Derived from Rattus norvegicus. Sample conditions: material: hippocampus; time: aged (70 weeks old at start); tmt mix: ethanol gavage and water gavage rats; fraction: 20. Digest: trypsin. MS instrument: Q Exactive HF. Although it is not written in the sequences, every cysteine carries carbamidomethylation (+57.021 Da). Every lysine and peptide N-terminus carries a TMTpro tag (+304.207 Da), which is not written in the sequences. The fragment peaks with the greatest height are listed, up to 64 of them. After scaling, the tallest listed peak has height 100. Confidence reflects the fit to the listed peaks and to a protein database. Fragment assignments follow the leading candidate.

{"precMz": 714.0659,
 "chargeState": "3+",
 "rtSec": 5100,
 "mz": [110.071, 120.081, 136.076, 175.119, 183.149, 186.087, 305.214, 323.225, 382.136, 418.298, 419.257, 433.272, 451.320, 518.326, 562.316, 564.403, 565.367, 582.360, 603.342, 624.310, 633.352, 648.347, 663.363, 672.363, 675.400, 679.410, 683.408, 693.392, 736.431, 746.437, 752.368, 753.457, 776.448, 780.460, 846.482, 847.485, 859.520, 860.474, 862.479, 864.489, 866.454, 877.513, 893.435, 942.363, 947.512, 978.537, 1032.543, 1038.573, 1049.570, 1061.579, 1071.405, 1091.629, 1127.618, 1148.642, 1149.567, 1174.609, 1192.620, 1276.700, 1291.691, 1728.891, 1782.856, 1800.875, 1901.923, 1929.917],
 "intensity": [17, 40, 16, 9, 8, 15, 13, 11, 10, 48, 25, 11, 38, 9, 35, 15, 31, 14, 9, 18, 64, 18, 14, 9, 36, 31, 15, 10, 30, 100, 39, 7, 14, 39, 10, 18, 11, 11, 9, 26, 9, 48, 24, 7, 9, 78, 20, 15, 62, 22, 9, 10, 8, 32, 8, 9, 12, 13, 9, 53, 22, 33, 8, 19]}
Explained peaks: 120.081 = imm F, 175.119 = y1, 305.214 = intact tag, 418.298 = b1, 565.367 = b2, 624.310 = y5, 679.410 = b3, 736.431 = b4, 752.368 = y6, 846.482 = b5-H2O, 864.489 = b5, 978.537 = y8, 1032.543 = b7-NH3, 1049.570 = b7, 1091.629 = y9, 1148.642 = y10, 1276.700 = y11
Candidate sequences: {"LFNGQQGIIIQNFSTR": "99%"}
Modifications: only the fixed ones | Theoretical neutral mass: 2139.1761 Da | Mass error: -0.1 ppm | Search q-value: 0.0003 | Protein: Neuronal growth regulator 1 (Negr1, Q9Z0J8) | Position in protein: 258-273 | Protein's organism: Rattus norvegicus | Precursor neutral mass: 2139.176 Da | Residues whose order the peaks leave open: N12-T15